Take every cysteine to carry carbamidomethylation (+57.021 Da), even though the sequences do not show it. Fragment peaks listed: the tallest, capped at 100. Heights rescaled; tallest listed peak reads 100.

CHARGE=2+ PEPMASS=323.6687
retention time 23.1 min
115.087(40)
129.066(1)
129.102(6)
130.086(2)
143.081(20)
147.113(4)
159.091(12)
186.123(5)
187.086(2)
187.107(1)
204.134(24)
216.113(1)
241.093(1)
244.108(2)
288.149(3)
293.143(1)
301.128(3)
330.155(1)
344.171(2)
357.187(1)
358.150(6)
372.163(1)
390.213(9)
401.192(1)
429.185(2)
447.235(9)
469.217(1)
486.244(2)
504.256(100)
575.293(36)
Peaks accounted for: 147.113: y1, 204.134: y2, 390.213: y3, 447.235: y4, 504.256: y5, 575.293: y6, 288.149: y6++, 143.081: b2, 129.102: y1-H2O, 130.086: y1-NH3, 186.123: y2-H2O, 187.107: y2-NH3, 115.087: a2, 129.066: int(AG), 216.113: int(GW-CO), 244.108: int(GW), 301.128: int(GGW), 358.150: int(GGWG), 372.163: int(AGGW), 159.091: W immonium
Match: AAGGWGK (99%)
Formula: C29H43N9O8
Precursor mass error: -0.9 ppm
Explained intensity: 95%
Species: Homo sapiens
Observed mass: 645.323 Da
Order not fixed by the main ion series: none

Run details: The sample under study is from Homo sapiens. The digestion used trypsin. Precursor fragmentation: HCD.